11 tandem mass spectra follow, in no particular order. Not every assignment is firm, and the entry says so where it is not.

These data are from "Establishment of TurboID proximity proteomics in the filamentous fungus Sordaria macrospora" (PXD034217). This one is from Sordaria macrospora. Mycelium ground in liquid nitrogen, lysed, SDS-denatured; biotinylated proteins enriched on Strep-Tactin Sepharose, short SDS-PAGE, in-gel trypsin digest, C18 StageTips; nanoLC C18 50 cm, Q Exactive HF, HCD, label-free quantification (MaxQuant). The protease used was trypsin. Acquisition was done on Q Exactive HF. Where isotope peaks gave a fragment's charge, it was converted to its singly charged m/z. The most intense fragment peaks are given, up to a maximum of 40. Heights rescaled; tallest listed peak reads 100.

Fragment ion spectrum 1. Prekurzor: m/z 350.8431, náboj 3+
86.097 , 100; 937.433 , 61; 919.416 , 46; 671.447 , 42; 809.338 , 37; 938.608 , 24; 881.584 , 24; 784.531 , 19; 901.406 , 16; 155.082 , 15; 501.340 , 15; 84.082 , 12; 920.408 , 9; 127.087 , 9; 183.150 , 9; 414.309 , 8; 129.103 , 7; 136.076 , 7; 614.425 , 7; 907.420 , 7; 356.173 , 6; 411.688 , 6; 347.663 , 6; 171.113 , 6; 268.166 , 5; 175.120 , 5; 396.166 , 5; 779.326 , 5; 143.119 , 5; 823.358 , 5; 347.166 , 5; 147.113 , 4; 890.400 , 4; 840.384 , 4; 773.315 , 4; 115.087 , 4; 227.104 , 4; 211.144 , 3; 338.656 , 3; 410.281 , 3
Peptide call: none found

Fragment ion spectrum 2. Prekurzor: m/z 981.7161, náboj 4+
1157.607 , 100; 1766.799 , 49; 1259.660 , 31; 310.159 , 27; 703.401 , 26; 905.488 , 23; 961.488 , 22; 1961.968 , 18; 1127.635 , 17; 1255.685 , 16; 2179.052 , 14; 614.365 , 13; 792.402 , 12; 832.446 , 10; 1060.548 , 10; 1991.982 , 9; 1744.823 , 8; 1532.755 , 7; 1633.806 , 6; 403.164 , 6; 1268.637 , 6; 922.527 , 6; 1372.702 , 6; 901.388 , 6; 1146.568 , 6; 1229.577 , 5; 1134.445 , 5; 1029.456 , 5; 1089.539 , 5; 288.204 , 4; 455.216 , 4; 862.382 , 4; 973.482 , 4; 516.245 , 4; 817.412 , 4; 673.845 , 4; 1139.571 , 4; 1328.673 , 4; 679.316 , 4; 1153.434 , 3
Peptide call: GQQLHDILK(bio)SGETPDWSASM(ox)QSQPVEEPTSALSK (0.40)
Fragment annotation: int(PVEE) (455.22) | b10 2+ (673.85) | b6 (679.32) | y7 (703.40) | b7 (792.40) | b13 2+ (817.41) | y8 (832.45) | b8 (905.49) | y9 (961.49) | y10 (1060.55) | y11 (1157.61) | b9 (1259.66) | y12-NH3 (1268.64) | b10-H2O (1328.67) | y13 (1372.70) | b12 (1532.76) | b13 (1633.81)

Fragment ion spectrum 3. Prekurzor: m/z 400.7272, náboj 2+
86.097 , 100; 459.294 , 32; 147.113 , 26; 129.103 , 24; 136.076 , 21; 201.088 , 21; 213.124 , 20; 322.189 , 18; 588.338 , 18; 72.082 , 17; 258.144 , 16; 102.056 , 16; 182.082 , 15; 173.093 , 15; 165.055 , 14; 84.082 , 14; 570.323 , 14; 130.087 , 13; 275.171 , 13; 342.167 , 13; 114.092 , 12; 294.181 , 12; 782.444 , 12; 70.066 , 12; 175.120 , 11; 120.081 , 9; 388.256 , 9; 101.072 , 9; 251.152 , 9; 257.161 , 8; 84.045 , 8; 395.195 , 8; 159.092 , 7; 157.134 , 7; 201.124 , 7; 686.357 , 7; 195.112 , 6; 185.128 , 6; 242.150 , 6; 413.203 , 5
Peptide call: (fo)-IAEALQK (0.85)
Fragment annotation: imm. E-H2O (84.05) | imm. K-NH3 (84.08) | imm. L/I (86.10) | imm. Q (101.07) | imm. E (102.06) | a1 (114.09) | y1-H2O (129.10) | y1-NH3 (130.09) | y1 (147.11) | int(AE-CO) (173.09) | a2 (185.13) | b2-H2O (195.11) | int(AE) (201.09) | b2 (213.12) | int(LQ) (242.15) | y2-H2O (257.16) | y2-NH3 (258.14) | y2 (275.17) | b3 (342.17) | y3 (388.26) | b4-H2O (395.20) | b4 (413.20) | y4 (459.29) | y5-H2O (570.32) | y5 (588.34)

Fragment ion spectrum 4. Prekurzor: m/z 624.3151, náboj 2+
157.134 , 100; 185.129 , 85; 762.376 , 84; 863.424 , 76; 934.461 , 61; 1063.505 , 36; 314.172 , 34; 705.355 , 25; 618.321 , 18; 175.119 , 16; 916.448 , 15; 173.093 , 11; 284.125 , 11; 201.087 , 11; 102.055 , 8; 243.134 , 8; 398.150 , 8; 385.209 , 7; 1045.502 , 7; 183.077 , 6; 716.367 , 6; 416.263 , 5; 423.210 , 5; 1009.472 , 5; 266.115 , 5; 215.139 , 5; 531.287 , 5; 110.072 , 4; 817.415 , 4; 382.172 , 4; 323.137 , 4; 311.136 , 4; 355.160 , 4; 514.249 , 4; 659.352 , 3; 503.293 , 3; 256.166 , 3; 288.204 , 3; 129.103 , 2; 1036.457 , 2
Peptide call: ALEATGSSS(fo)GAIR (0.60) or ALEATGSS(fo)SGAIR (0.30)
Fragment annotation under the best match: imm. E (102.06) | a2 (157.13) | int(AT) (173.09) | y1 (175.12) | int(EA-H2O) (183.08) | b2 (185.13) | int(EA) (201.09) | int(LE-CO) (215.14) | int(LE) (243.13) | y2 (288.20) | b3 (314.17) | b4 (385.21) | y4 (416.26) | y9-H2O 2+ (423.21) | y5 (531.29) | y6 (618.32) | y7 (705.36) | y8 (762.38) | y9 (863.42) | y10-H2O (916.45) | y10 (934.46) | y11-H2O (1045.50) | y11 (1063.51)

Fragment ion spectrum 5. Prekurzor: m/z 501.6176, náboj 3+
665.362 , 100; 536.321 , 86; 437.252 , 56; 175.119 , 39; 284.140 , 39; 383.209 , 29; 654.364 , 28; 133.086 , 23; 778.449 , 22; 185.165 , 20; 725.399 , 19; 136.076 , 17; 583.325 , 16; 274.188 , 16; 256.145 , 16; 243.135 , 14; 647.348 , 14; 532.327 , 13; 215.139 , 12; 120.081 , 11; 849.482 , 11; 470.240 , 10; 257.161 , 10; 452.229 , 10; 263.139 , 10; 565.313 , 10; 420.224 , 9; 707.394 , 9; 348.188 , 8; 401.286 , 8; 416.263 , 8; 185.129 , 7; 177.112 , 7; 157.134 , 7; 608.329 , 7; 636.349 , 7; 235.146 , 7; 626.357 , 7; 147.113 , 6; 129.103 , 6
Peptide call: PWVSLAALEVYVR (0.99)
Fragment annotation: imm. Y (136.08) | int(LA-CO) (157.13) | y1 (175.12) | int(LA) (185.13) | int(LE-CO) (215.14) | int(VY-CO) (235.15) | int(LE) (243.14) | a2 (256.15) | y2-NH3 (257.16) | int(VY) (263.14) | y2 (274.19) | b2 (284.14) | b3 (383.21) | y3-NH3 (420.22) | y3 (437.25) | b4-H2O (452.23) | b4 (470.24) | y4 (536.32) | b5-H2O (565.31) | b5 (583.33) | b6-H2O (636.35) | y5-H2O (647.35) | b6 (654.36) | y5 (665.36) | b7-H2O (707.39) | b7 (725.40) | y6 (778.45) | y7 (849.48)

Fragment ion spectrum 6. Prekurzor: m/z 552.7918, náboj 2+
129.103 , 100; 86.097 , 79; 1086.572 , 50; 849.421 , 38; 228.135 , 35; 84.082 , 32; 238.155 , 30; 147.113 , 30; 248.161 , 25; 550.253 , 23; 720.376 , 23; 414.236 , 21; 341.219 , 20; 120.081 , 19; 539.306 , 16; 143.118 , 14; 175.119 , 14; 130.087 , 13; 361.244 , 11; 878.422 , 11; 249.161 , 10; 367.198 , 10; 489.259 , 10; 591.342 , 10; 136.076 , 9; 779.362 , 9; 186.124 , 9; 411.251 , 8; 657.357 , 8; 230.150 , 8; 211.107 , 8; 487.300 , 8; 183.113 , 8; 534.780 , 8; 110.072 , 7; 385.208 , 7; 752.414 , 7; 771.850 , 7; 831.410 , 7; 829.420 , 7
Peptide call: (fo)-VKEETELTK (0.90)
Fragment annotation: imm. K-NH3 (84.08) | imm. L/I (86.10) | y1-H2O (129.10) | y1-NH3 (130.09) | y1 (147.11) | y2-H2O (230.15) | b2-H2O (238.16) | y2 (248.16) | y3 (361.24) | b3-H2O (367.20) | b3 (385.21) | y8 2+ (489.26) | y5 (591.34) | y6 (720.38) | y7-H2O (831.41) | y7 (849.42)

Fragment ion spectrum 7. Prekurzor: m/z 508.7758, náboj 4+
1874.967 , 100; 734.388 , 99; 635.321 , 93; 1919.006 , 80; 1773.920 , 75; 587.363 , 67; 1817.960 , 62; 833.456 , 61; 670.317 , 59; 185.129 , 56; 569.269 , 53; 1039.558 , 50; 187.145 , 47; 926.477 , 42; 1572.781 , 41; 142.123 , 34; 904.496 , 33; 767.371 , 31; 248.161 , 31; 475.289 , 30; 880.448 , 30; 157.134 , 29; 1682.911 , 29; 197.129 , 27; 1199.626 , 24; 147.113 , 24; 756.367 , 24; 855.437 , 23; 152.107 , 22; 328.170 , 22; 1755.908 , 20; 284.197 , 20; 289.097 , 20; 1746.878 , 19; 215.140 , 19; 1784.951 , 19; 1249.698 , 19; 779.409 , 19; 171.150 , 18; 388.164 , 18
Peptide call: unassigned

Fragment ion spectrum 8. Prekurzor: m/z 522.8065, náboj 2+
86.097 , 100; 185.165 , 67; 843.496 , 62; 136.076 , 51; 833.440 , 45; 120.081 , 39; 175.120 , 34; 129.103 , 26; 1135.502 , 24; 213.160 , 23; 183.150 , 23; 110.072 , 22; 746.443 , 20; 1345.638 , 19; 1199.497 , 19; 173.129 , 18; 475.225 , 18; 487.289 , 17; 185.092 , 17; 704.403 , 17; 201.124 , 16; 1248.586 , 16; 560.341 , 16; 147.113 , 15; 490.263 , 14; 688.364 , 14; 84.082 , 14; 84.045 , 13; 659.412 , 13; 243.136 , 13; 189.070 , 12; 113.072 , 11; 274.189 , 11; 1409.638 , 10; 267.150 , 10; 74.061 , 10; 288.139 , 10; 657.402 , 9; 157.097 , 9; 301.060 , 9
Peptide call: LSPSVAASLAK isolated at M+1 (0.99)
Fragment annotation: imm. K-NH3 (84.08) | imm. L/I (86.10) | y1-H2O (129.10) | y1 (147.11) | a2 (173.13) | b2 (201.12) | y6 (560.34) | y7 (659.41) | y8 (746.44) | y9 (843.50)

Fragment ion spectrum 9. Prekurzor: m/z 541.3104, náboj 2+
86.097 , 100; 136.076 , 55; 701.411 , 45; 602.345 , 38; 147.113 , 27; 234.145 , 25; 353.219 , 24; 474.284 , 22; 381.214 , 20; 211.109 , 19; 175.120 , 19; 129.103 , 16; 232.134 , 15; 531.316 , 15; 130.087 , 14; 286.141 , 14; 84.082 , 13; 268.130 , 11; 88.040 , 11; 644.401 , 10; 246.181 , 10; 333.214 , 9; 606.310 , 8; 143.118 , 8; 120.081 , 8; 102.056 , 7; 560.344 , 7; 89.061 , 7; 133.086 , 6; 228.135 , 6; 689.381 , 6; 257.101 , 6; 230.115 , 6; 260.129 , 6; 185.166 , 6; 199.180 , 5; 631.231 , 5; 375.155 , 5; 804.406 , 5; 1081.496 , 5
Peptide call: IN(-nh3)GIVQWIR (0.65)
Fragment annotation: imm. L/I (86.10) | y1 (175.12) | b2 (211.11) | int(VQ) (228.14) | b3 (268.13) | a4 (353.22) | b4 (381.21) | y3 (474.28) | y4 (602.35) | y5 (701.41)

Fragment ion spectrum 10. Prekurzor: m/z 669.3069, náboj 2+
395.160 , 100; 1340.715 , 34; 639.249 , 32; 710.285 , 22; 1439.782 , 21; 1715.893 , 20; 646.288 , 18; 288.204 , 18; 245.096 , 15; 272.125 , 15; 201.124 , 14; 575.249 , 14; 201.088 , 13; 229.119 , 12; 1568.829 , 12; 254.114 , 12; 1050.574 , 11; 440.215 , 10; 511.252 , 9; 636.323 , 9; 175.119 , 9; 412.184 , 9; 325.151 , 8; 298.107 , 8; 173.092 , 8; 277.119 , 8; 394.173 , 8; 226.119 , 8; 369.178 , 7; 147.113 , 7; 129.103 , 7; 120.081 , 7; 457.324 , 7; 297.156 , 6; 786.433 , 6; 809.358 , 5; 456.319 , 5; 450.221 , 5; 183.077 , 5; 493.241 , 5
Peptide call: EAAASVVAPM(ox)PC(triox)K (0.90)
Fragment annotation: y1-H2O (129.10) | y1 (147.11) | a2 (173.09) | b2-H2O (183.08) | b2 (201.09) | int(PM(ox)) (245.10) | b3-H2O (254.11) | b3 (272.13) | y2 (298.11) | b4-H2O (325.15) | y3 (395.16) | b5-H2O (412.18) | b6-H2O (511.25) | y5-CH4SO (575.25) | y5 (639.25) | y6-CH4SO (646.29) | y6 (710.29) | y7 (809.36)

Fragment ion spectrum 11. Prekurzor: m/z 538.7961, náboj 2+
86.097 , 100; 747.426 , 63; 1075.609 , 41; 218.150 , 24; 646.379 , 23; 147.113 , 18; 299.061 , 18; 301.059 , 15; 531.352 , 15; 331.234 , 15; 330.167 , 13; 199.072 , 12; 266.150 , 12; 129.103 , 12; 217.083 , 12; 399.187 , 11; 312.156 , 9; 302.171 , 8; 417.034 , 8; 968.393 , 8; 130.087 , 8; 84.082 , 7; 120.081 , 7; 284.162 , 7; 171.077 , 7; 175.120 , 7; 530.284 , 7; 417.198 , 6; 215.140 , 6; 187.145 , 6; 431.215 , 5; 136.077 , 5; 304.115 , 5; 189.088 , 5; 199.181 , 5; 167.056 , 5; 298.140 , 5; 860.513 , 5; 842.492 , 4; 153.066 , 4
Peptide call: (fo)-STLTDSLLAK (0.65) or S(fo)TLTDSLLAK (0.15) or ST(fo)LTDSLLAK (0.10)
Fragment annotation under the best match: imm. K-NH3 (84.08) | imm. L/I (86.10) | y1-H2O (129.10) | y1-NH3 (130.09) | y1 (147.11) | int(TL-CO) (187.15) | a2 (189.09) | b2-H2O (199.07) | int(TL) (215.14) | b2 (217.08) | y2 (218.15) | a3 (302.17) | int(TDS) (304.12) | b3-H2O (312.16) | b3 (330.17) | y3 (331.23) | int(LTDS) (417.20) | b4 (431.22) | precursor-NH3 2+ (530.28) | y5 (531.35) | y6 (646.38) | y7 (747.43) | y8 (860.51)